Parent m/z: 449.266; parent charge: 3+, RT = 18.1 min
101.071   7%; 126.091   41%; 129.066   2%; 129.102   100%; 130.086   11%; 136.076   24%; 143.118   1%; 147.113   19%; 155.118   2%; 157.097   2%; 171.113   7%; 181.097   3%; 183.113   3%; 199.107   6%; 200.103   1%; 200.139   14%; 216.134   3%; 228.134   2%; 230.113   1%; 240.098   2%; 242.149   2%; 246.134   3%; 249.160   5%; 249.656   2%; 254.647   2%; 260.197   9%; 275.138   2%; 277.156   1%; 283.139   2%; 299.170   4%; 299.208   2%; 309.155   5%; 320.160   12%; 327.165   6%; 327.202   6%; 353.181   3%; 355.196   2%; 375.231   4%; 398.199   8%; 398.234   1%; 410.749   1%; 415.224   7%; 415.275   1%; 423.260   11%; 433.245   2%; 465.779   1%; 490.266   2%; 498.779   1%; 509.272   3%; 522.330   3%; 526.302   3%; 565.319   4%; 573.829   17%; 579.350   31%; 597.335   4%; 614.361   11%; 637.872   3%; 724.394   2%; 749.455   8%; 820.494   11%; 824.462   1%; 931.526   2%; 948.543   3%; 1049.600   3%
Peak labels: 147.11 (y1) | 260.20 (y2) | 423.26 (y3) | 522.33 (y4) | 579.35 (y5) | 749.46 (y6) | 375.23 (y6^2) | 820.49 (y7) | 410.75 (y7^2) | 948.54 (y8) | 1049.60 (y9) | 573.83 (y10^2) | 637.87 (y11^2) | 200.14 (b2) | 526.30 (b5) | 597.34 (b6) | 299.17 (b6^2) | 824.46 (b8) | 129.10 (y1-H2O) | 130.09 (y1-NH3) | 931.53 (y8-NH3) | 565.32 (y10-NH3^2) | 183.11 (b2-NH3) | 509.27 (b5-NH3) | 254.65 (b5-H2O^2) | 157.10 (internal-GV) | 171.11 (internal-PT-CO) | 181.10 (internal-PT-H2O) | 199.11 (internal-PT) | 200.10 (internal-QA) | 228.13 (internal-K[Acetyl]G) | 230.11 (internal-TQ) | 242.15 (internal-AK[Acetyl]) | 249.16 (internal-YI-CO) | 277.16 (internal-YI) | 309.16 (internal-PTQ-H2O) | 320.16 (internal-GVY) | 327.17 (internal-PTQ) | 327.20 (internal-KPT) | 433.25 (internal-GVYI) | 490.27 (internal-K[Acetyl]GVY) | 101.07 (Imm-Q) | 126.09 (Imm-K(ac)-NH3) | 136.08 (Imm-Y) | 143.12 (Imm-K(ac))
Possible identities:
  AKPTQAK[Acetyl]GVYIK [fairly confident, 90%]
Calculated mass: 1344.7765 Da
Bond coverage: 11 of 11
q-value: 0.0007
Residues the ladder does not order: none

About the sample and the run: Digestion of the proteins employed trypsin. How were the ions fragmented? By HCD.